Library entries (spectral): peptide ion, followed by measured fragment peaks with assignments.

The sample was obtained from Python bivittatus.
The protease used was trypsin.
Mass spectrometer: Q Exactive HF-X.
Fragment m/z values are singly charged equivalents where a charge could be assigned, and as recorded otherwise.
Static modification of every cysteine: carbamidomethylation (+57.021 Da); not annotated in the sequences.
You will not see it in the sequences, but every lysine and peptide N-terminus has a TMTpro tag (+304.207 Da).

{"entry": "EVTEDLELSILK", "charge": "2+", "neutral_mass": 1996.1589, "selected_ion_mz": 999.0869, "mzs": [2283.169, 2212.127, 1997.166, 1841.048, 1836.030, 1823.034, 1811.966, 1546.850, 1464.851, 1415.760, 1320.687, 1302.675, 1234.757, 1233.653, 1120.569, 1119.730, 1006.646, 991.526, 990.079, 940.643, 878.442, 877.604, 764.520, 763.416, 753.372, 677.488, 634.373, 564.404, 533.325, 451.320, 434.257, 420.241, 388.287, 323.225, 305.214, 233.180, 232.177, 230.170, 120.081, 110.072], "intensities": [49, 36, 1000, 378, 208, 40, 55, 73, 41, 143, 123, 127, 36, 179, 269, 108, 68, 123, 48, 145, 291, 102, 150, 71, 98, 105, 80, 240, 105, 539, 213, 43, 76, 130, 175, 82, 46, 243, 76, 157], "ion": ["", "", "precursor", "", "", "", "", "b11", "y10", "b10-H2O", "b9", "b9-H2O", "y8", "b8", "b7", "y7", "y6", "b6", "precursor-H2O++", "", "b5", "y5", "y4", "b4", "", "y3", "b3", "y2", "b2", "y1", "b1", "", "", "", "intact tag", "", "", "", "", ""]}
Estimated confidence: near certain